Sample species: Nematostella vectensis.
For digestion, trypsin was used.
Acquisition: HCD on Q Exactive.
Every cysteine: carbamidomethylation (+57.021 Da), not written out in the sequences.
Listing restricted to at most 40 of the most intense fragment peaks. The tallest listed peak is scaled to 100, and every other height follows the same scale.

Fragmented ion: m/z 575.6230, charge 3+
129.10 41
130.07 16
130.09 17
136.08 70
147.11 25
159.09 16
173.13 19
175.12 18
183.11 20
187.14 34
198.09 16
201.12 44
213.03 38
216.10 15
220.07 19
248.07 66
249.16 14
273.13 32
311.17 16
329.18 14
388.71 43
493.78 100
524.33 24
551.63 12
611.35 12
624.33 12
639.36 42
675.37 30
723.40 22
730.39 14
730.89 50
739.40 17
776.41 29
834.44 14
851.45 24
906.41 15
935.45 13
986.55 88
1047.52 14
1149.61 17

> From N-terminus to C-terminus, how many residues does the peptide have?
14 residues long.

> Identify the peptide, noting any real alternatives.
SCQSIYPLHDVHIR
Reliability: firm, 99%

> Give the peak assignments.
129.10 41 n/a
130.07 16 n/a
130.09 17 n/a
136.08 70 immonium Y
147.11 25 n/a
159.09 16 n/a
173.13 19 internal SI-CO
175.12 18 y(1)
183.11 20 internal SI-H2O
187.14 34 n/a
198.09 16 internal QS-H2O
201.12 44 internal SI
213.03 38 n/a
216.10 15 internal QS
220.07 19 a(2)
248.07 66 b(2)
249.16 14 n/a
273.13 32 n/a
311.17 16 internal QSI-H2O
329.18 14 internal QSI
388.71 43 y(6) 2+
493.78 100 y(8) 2+
524.33 24 y(4)
551.63 12 n/a
611.35 12 n/a
624.33 12 n/a
639.36 42 y(5)
675.37 30 y(11) 2+
723.40 22 n/a
730.39 14 y(12)-H2O 2+
730.89 50 y(12)-NH3 2+
739.40 17 y(12) 2+
776.41 29 y(6)
834.44 14 n/a
851.45 24 n/a
906.41 15 n/a
935.45 13 n/a
986.55 88 y(8)
1047.52 14 n/a
1149.61 17 y(9)

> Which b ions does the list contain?
b2.

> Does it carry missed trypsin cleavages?
Count: 0.

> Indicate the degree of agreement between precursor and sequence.
With a calculated m/z of 575.6228, the error comes to +0.4 ppm.

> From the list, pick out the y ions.
y1, y4, y5, y6, y8, y9, y11 and y12.